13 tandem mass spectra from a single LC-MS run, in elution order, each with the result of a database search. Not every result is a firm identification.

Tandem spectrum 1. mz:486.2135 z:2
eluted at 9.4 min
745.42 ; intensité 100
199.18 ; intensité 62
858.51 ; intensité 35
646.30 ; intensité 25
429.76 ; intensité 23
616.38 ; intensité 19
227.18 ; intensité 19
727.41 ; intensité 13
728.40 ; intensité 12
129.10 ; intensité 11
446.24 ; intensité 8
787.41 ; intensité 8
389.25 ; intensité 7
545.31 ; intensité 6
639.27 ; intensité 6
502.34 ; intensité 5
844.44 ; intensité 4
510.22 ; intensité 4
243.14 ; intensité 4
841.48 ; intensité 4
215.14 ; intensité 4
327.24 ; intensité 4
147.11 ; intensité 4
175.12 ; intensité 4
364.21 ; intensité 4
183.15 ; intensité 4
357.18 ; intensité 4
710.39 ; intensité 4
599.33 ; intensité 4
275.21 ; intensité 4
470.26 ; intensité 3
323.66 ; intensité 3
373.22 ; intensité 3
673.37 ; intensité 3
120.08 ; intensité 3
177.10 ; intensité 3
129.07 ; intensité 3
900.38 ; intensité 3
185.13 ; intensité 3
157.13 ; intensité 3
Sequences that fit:
- AGGFESM[+15.9949]EK	90%
Bonds covered: 5 of 8
Protein: Trigger factor (tig, Q72CE9)
Position in protein: 258-266
Peak identities: 147.11: y1, 510.22: y4, 639.27: y5, 900.38: y8, 129.07: b2, 129.10: y1-H2O, 120.08: imm. F
Probably mixed in: IIENLNKK/2 at m/z 486.30, with 227.18: b2, 275.21: y2, 389.25: y3, 470.26: b4, 502.34: y4, 616.38: y5, 745.42: y6, 858.51: y7

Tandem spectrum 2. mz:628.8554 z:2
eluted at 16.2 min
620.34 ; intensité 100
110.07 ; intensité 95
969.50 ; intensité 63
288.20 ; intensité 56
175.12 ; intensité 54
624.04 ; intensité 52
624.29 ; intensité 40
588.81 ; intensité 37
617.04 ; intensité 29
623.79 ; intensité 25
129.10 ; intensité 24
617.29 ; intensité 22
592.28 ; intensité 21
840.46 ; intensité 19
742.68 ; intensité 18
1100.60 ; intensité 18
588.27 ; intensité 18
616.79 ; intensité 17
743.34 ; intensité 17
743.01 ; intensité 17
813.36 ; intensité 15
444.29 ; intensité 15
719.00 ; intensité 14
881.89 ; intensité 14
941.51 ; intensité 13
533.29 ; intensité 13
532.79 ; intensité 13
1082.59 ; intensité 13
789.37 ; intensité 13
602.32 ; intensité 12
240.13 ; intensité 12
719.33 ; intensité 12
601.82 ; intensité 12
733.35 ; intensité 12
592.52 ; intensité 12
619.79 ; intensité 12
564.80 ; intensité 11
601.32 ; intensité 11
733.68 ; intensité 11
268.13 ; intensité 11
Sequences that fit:
- RLVVENEELR	99%
Bonds covered: 5 of 9
Protein: Sigma-54 dependent transcriptional regulator/response regulator (DVU_1419, Q72C65)
Position in protein: 121-130
Peak identities: 175.12: y1, 288.20: y2, 789.37: y6, 1100.60: y9, 840.46: b7, 969.50: b8, 1082.59: b9, 532.79: b9-H2O 2+, 941.51: a8, 620.34: parent-NH3 2+, 533.29: b9-H2O 2+ 13C

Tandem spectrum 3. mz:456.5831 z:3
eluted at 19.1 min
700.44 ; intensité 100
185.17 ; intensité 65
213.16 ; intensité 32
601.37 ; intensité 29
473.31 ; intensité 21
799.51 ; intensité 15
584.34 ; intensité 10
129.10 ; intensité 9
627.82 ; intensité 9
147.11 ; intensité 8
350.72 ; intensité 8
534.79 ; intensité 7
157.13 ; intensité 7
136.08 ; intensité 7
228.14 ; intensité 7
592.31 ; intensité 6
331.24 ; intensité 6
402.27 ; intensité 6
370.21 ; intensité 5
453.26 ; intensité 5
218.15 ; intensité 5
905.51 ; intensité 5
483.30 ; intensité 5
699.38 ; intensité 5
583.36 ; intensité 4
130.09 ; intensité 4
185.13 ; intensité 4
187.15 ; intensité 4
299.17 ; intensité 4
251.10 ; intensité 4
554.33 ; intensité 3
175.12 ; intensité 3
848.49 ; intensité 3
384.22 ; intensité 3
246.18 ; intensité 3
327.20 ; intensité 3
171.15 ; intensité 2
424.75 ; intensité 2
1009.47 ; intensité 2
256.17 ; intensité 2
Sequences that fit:
- LADYGPDKYVVK	99%
Bonds covered: 7 of 11
Protein: Uncharacterized protein (DVU_1948, Q72AP4)
Position in protein: 47-58
Peak identities: 147.11: y1, 246.18: y2, 848.49: y7, 424.75: y7 2+, 905.51: y8, 453.26: y8 2+, 534.79: y9 2+, 592.31: y10 2+, 627.82: y11 2+, 185.13: b2, 129.10: y1-H2O, 130.09: y1-NH3, 157.13: a2, 136.08: imm. Y

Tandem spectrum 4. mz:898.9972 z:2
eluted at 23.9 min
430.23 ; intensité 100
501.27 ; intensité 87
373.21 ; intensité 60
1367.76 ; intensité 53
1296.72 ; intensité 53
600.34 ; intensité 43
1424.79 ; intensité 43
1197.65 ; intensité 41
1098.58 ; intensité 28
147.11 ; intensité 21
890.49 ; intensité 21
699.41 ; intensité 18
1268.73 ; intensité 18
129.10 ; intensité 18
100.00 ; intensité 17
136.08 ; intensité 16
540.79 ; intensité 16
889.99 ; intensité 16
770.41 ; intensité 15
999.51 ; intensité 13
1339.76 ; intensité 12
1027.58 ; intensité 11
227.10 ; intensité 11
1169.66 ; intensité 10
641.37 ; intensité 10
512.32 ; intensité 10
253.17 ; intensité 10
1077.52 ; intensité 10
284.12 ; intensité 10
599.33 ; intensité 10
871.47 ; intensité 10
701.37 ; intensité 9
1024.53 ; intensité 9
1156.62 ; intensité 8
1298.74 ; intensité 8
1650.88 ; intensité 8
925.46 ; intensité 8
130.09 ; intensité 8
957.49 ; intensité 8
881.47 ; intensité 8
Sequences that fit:
- LRLEEEGATVVVAGPEK	99%
Bonds covered: 10 of 16
Protein: Peptidase, PfpI family (DVU_1933, Q72AQ9)
Position in protein: 27-43
Peak identities: 147.11: y1, 373.21: y3, 430.23: y4, 501.27: y5, 600.34: y6, 699.41: y7, 1027.58: y11, 1156.62: y12, 512.32: b4, 641.37: b5, 770.41: b6, 999.51: b9, 1098.58: b10, 1197.65: b11, 599.33: b11 2+, 1296.72: b12, 1367.76: b13, 1424.79: b14, 1650.88: b16, 129.10: y1-H2O, 130.09: y1-NH3, 253.17: b2-NH3, 540.79: b10-H2O 2+, 1169.66: a11, 1268.73: a12, 1339.76: a13, 889.99: parent-H2O 2+, 227.10: internal-PE, 284.12: internal-GPE, 890.49: parent-H2O 2+ 13C

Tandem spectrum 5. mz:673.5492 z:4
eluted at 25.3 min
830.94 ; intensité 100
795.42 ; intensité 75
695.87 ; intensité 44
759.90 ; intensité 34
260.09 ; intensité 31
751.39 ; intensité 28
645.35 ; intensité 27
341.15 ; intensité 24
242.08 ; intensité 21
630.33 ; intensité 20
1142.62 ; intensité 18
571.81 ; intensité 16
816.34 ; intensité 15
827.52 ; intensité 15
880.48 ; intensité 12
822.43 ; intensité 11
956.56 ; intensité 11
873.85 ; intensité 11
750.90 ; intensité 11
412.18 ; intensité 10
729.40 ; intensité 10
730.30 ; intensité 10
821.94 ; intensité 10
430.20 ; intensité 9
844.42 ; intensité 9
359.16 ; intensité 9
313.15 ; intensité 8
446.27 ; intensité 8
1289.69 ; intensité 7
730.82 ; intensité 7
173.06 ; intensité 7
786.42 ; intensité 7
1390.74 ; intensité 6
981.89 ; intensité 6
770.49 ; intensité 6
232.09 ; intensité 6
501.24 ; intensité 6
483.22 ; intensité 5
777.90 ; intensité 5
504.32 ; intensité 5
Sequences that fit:
- KPAFDAVDTDGDGSMTHDEWHGFR	90%
Bonds covered: 5 of 23
Protein: EF hand domain protein (DVU_2411, Q729E0)
Position in protein: 49-72
Peak identities: 816.34: y14 2+, 873.85: y15 2+, 981.89: y17 2+, 630.33: b6, 729.40: b7, 844.42: b8
Probably mixed in: DGSVAAQTFGEEGPVKTLGR/3 at m/z 673.68, with 173.06: b2, 260.09: b3, 359.16: b4, 430.20: b5, 446.27: y4, 770.49: y7, 827.52: y8, 956.56: y9, 1142.62: y11, 1289.69: y12, 1390.74: y13

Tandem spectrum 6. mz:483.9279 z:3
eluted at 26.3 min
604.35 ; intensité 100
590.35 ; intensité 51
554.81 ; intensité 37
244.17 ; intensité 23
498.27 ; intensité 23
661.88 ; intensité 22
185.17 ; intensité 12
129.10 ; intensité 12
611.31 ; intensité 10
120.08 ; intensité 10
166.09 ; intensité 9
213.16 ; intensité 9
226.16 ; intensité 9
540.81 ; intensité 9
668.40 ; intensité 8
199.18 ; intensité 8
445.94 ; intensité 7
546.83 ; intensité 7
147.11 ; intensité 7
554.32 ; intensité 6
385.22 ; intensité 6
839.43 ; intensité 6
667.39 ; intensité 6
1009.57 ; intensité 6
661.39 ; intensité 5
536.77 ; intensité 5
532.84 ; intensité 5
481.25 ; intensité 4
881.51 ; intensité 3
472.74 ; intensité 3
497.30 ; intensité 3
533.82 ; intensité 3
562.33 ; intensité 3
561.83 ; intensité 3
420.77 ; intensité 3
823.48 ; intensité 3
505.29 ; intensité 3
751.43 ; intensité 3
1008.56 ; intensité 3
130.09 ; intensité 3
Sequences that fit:
- KDKESEQVQVLF	90%
Bonds covered: 3 of 11
Protein: Phosphoribosylformylglycinamidine cyclo-ligase (purM, Q72C78)
Position in protein: 339-350
Peak identities: 166.09: y1, 472.74: b8 2+, 536.77: b9 2+, 120.08: imm. F

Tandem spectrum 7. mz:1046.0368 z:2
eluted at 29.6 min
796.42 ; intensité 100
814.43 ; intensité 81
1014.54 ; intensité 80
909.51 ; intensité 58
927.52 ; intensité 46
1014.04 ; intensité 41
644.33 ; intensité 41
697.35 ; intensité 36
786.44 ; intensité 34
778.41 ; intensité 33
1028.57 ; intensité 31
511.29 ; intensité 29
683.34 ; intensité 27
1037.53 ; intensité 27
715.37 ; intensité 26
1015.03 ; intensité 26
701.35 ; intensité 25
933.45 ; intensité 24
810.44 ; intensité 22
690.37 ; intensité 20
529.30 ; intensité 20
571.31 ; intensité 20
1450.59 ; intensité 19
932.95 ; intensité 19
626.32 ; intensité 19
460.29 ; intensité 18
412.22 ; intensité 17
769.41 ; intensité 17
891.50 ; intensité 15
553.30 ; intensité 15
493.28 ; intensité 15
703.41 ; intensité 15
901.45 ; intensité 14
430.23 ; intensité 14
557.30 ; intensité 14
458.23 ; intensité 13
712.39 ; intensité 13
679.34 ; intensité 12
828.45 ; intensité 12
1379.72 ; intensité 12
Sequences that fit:
- LINGEGQGMLM[+15.9949]LDKDLATR	40%
- LINGEGQGM[+15.9949]LMLDKDLATR	15%
Peak identities (first sequence): 460.29: y4, 703.41: y6, 1379.72: y12, 690.37: y12 2+, 932.95: y17 2+, 1014.04: parent-CH4SO 2+, 1037.53: parent-NH3 2+, 933.45: y17 2+ 13C, 1014.54: parent-CH4SO 2+ 13C

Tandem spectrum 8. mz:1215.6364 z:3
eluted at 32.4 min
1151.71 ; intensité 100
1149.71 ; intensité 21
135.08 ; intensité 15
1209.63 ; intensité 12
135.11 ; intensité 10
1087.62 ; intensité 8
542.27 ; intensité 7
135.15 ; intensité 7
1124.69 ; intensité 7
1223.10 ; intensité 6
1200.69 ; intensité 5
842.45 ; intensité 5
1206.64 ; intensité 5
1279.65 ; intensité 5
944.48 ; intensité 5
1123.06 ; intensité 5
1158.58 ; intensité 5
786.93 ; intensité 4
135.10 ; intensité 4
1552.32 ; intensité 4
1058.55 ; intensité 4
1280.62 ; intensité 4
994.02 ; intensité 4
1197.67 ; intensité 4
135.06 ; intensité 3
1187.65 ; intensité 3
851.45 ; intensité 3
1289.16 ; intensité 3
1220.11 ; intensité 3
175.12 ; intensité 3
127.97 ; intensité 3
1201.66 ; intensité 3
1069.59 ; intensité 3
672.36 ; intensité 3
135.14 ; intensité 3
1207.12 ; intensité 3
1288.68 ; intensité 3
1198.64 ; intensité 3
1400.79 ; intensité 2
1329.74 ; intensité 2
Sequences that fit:
- ARQADLIVMAHHTKEGEVEEAEIGSTVEQVVLR	90%
Bonds covered: 14 of 32
Protein: Universal stress protein family (DVU_0261, Q72FF3)
Position in protein: 260-292
Peak identities: 175.12: y1, 1087.62: y10, 1200.69: y11, 1329.74: y12, 1400.79: y13, 1220.11: y22 2+, 1288.68: y23 2+, 1552.32: y28 2+, 542.27: b5, 1069.59: b10, 1206.64: b11, 672.36: b12 2+, 786.93: b14 2+, 851.45: b15 2+, 944.48: b17 2+, 994.02: b18 2+, 1058.55: b19 2+, 1123.06: b20 2+, 1158.58: b21 2+, 1223.10: b22 2+, 1279.65: b23 2+, 842.45: b15-H2O 2+, 1209.63: parent-H2O 3+

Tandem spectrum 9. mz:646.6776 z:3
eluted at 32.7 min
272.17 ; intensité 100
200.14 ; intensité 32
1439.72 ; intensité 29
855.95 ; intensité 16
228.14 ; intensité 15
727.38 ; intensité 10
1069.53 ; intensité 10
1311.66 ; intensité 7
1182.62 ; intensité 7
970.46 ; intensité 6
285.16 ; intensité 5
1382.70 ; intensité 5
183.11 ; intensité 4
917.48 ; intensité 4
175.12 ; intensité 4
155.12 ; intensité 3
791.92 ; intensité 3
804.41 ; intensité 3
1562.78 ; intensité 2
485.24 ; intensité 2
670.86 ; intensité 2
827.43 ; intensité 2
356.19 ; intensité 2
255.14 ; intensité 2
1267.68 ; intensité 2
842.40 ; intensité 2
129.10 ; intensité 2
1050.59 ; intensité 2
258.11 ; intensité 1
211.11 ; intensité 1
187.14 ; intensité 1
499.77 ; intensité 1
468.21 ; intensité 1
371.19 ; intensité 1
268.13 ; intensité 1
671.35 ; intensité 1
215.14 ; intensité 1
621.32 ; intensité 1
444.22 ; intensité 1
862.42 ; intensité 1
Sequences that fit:
- NLGAEIVQDGLRIDGDPR	99%
Bonds covered: 10 of 17
Protein: Flavodoxin (DVU_2680, P00323)
Position in protein: 114-131
Peak identities: 175.12: y1, 272.17: y2, 444.22: y4, 499.77: y9 2+, 621.32: y11 2+, 670.86: y12 2+, 791.92: y14 2+, 827.43: y15 2+, 855.95: y16 2+, 228.14: b2, 285.16: b3, 356.19: b4, 485.24: b5, 255.14: y2-NH3, 211.11: b2-NH3, 268.13: b3-NH3, 468.21: b5-NH3, 200.14: a2, 258.11: internal-GAE, 371.19: internal-LGAE

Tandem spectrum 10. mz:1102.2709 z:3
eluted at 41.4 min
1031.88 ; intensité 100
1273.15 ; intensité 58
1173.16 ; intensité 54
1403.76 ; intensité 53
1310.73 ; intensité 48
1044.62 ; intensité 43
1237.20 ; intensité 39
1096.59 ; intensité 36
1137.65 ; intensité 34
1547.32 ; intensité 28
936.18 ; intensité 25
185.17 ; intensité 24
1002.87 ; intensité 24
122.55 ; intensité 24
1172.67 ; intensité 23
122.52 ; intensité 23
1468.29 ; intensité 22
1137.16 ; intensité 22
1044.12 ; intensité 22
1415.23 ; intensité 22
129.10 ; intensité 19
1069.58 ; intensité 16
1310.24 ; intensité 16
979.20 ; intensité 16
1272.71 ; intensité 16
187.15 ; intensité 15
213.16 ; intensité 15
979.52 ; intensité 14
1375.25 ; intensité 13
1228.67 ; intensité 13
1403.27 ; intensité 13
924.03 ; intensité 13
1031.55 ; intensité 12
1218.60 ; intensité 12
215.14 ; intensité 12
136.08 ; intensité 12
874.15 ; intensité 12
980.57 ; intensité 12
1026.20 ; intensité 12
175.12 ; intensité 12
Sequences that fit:
- VISAEGEFQAADKLSEAAAIIARHPEALQLR	60%
Peak identities: 175.12: y1, 1044.12: y19 2+, 1137.16: y21 2+, 1172.67: y22 2+, 1310.24: y24 2+, 1403.27: y26 2+, 1031.55: y29 3+, 213.16: b2, 185.17: a2, 1096.59: parent-NH3 3+, 1044.62: y19 2+ 13C, 1137.65: y21 2+ 13C, 1173.16: y22 2+ 13C, 1310.73: y24 2+ 13C

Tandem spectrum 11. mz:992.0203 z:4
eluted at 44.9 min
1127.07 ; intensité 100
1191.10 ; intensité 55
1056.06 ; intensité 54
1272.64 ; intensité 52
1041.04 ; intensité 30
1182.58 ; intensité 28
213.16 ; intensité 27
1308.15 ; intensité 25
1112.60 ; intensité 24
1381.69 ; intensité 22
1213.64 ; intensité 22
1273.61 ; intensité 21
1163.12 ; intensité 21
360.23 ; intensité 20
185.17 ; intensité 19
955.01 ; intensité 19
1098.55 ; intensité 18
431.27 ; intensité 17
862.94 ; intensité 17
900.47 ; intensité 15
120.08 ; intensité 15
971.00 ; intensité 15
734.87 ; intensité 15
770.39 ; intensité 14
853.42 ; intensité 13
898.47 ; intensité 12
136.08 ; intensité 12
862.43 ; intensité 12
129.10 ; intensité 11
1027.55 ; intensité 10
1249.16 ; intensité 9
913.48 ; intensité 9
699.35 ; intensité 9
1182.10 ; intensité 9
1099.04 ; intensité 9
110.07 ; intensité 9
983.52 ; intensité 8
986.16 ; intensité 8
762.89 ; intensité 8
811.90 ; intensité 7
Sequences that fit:
- EGHNVLHLPLGDDAATTLGIDAEELAFRHDDILAGLR	90%
Bonds covered: 11 of 36
Protein: Spermatogenesis-associated protein 20-like TRX domain-containing protein (DVU_0725, Q72E54)
Position in protein: 387-423
Peak identities: 913.48: y16 2+, 971.00: y17 2+, 1027.55: y18 2+, 1056.06: y19 2+, 1112.60: y20 2+, 1163.12: y21 2+, 1213.64: y22 2+, 1249.16: y23 2+, 900.47: b8, 699.35: b13 2+, 734.87: b14 2+, 770.39: b15 2+, 986.16: b28 3+, 811.90: b16-H2O 2+, 862.43: b17-H2O 2+, 110.07: imm. H, 120.08: imm. F

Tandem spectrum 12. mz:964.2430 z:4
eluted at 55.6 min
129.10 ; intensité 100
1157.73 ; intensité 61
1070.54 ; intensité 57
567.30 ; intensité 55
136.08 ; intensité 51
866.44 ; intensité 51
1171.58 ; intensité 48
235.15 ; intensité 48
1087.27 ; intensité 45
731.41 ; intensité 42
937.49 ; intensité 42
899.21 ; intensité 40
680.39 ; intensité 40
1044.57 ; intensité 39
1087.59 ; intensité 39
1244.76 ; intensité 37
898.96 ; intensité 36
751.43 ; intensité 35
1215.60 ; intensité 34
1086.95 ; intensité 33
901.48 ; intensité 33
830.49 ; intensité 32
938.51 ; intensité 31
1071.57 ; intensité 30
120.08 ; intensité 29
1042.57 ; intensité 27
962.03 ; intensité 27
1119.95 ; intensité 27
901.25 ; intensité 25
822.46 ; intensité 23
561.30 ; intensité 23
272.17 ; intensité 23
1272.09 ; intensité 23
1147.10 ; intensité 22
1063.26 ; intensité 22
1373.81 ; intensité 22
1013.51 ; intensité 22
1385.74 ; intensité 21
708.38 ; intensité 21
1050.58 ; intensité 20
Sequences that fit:
- VYPGTYTFYAGTQLEEITQRDWALLDAALSAHPR	60%
Peak identities: 272.17: y2, 567.30: y5, 680.39: y6, 751.43: y7, 822.46: y8, 937.49: y9, 1050.58: y10, 901.48: y16-H2O 2+, 235.15: a2, 120.08: imm. F, 136.08: imm. Y

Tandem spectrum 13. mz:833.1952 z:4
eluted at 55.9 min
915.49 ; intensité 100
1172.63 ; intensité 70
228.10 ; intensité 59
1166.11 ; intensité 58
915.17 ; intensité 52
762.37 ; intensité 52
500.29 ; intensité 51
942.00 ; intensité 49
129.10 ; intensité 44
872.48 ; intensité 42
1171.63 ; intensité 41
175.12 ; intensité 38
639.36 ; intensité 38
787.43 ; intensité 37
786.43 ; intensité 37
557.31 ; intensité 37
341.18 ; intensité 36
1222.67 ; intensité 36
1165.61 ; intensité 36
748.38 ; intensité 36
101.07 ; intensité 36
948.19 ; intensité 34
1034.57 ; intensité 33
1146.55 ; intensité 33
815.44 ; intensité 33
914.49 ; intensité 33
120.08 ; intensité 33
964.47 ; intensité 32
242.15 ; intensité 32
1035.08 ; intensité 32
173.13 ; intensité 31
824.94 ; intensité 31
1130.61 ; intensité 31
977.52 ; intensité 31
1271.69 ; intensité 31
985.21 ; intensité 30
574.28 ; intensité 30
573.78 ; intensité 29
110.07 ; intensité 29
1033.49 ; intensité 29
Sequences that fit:
- HTPEIEQELSVIAGEALTVSFNTHLLPIDR	60%
Peak identities: 175.12: y1, 500.29: y4, 942.00: y17 2+, 977.52: y18 2+, 1146.55: b10-H2O, 573.78: b10-H2O 2+, 101.07: imm. Q, 110.07: imm. H, 120.08: imm. F, 574.28: b10-H2O 2+ 13C

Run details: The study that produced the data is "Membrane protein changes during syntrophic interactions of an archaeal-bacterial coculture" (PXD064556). The study covers Nitratidesulfovibrio vulgaris str. Hildenborough and Methanococcus maripaludis S2. The study examines how membrane proteins change when the methanogenic archaeon Methanococcus maripaludis grows in syntrophic coculture with the bacterium Desulfovibrio vulgaris. Monocultures of each partner and cocultures were grown anaerobically in CCMA medium to stationary phase, in 5 biological replicates each, and analysed by label-free proteomics. The sample: material: whole cells; medium: CCMA medium, anaerobic, 37 °C; time: stationary phase. The protease here was trypsin. Run on Orbitrap Exploris 480, fragmented with HCD.